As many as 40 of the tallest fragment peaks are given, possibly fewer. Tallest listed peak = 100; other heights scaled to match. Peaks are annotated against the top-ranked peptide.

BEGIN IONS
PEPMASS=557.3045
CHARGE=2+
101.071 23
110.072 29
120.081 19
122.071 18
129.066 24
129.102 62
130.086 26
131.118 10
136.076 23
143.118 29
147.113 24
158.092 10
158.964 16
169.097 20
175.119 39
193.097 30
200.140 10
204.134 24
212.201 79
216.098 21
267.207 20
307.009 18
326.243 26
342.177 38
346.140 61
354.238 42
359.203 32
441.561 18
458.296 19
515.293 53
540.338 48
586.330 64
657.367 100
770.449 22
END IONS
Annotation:
101.071: a_2
129.066: b_2
158.092: y_1-NH3
175.119: y_1
342.177: y_3-NH3
359.203: y_3
515.293: y_5
586.330: y_6
657.367: y_7
770.449: y_8
Interpretation: GATNLAAGVPSR
Conf.: 0.99
Molecular formula: C46H80N16O16
Precursor error: +0.6 ppm
Intensity explained: 37%
Cleavages seen: 7 of 11
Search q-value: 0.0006
Measured neutral mass: 1112.594 Da
Termini: one end was not made by the enzyme

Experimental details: Organism(s): Rattus norvegicus. Sample conditions: method: nanoLC-MS/MS, data-dependent acquisition, label-free. Enzyme used for proteolysis: trypsin.